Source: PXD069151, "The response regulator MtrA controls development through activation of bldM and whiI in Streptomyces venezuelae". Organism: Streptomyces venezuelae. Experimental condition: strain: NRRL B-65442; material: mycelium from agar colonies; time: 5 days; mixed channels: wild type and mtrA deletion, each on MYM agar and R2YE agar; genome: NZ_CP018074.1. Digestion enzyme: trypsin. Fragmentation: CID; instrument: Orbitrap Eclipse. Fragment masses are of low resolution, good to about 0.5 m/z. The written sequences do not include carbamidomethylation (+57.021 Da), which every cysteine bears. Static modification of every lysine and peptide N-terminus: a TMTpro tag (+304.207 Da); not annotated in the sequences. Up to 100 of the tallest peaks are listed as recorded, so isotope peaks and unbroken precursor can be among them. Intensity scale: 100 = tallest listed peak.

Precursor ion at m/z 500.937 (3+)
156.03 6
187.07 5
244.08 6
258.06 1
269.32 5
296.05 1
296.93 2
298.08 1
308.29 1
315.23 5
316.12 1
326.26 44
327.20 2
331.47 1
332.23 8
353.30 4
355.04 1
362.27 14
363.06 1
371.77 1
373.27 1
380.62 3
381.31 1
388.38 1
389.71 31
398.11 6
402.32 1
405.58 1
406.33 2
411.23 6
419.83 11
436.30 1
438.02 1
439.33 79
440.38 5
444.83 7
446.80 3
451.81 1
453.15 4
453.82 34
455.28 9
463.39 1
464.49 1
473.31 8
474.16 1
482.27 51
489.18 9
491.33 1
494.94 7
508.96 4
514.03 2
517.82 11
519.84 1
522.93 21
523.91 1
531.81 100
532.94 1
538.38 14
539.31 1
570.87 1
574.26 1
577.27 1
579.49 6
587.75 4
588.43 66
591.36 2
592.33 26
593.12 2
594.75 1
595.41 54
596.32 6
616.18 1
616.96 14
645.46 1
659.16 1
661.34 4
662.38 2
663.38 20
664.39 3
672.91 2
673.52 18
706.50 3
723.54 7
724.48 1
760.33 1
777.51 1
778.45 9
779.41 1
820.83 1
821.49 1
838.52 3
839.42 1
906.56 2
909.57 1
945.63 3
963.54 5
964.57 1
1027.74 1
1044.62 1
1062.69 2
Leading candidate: TGEADQGVIGLH [near certain, 99%]
Modifications: only the fixed ones | Elemental formula: C58[13C]7H106N16[15N]2O22 | Share of listed intensity explained: 84% | Backbone bonds with an ion: 10 of 11 | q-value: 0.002 | Organism: Streptomyces venezuelae
Marked peaks: 531.81 is b8^2; 439.33 is y4; 588.43 is b9^2; 595.41 is y6; 482.27 is b7^2; 326.26 is y3; 453.82 is b6^2; 389.71 is b5^2; 592.33 is b3; 522.93 is b8-H2O^2; 663.38 is b4; 673.52 is b11^2; 362.27 is y7^2; 538.38 is y5; 616.96 is b10^2; 419.83 is y8^2; 455.28 is y9^2; 778.45 is b5; 332.23 is b4^2; 473.31 is b7-H2O^2; 723.54 is y7; 444.83 is b6-H2O^2; 156.03 is y1; 579.49 is b9-H2O^2; 596.32 is y6 13C; 269.32 is y2; 963.54 is b7; 440.38 is y4 13C; 838.52 is y8; 406.33 is b1; 539.31 is y5 13C; 779.41 is b5 13C; 964.57 is b7 13C; 724.48 is y7 13C; 839.42 is y8 13C